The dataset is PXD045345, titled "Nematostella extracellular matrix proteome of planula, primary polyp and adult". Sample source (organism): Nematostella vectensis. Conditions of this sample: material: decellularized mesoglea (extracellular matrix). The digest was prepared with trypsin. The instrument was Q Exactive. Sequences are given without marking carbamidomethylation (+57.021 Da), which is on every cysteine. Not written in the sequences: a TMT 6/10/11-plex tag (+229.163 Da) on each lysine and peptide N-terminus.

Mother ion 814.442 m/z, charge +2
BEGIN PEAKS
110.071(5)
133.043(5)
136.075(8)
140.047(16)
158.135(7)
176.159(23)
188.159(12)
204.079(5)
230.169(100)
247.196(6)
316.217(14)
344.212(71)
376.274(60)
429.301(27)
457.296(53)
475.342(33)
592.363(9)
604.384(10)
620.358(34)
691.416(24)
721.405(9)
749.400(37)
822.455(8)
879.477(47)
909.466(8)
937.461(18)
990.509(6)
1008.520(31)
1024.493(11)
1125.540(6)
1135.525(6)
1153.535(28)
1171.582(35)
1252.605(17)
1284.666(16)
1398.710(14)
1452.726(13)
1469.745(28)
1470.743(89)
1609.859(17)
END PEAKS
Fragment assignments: 136.075 is imm(Y) | 230.169 is tag ion | 316.217 is a1 | 344.212 is b1 | 376.274 is y1 | 429.301 is a2 | 457.296 is b2 | 475.342 is y2 | 592.363 is a3 | 604.384 is y3 | 620.358 is b3 | 691.416 is y4 | 721.405 is a4 | 749.400 is b4 | 822.455 is y5 | 879.477 is y6 | 909.466 is a6 | 937.461 is b6 | 990.509 is y7-H2O | 1008.520 is y7 | 1024.493 is b7 | 1125.540 is a8 | 1135.525 is b8-H2O | 1153.535 is b8 | 1171.582 is y8 | 1252.605 is b9 | 1284.666 is y9
Candidate peptides:
  NLYEGMSEVK (high)
Chemical formula: C66[13C]8H120N14[15N]2O22S
Matched intensity: 75%
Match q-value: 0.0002
Source protein: Uncharacterized protein (NEMVEDRAFT_v1g243995, A7SAL8)
Protein's organism: Nematostella vectensis
Residues whose order the peaks leave open: none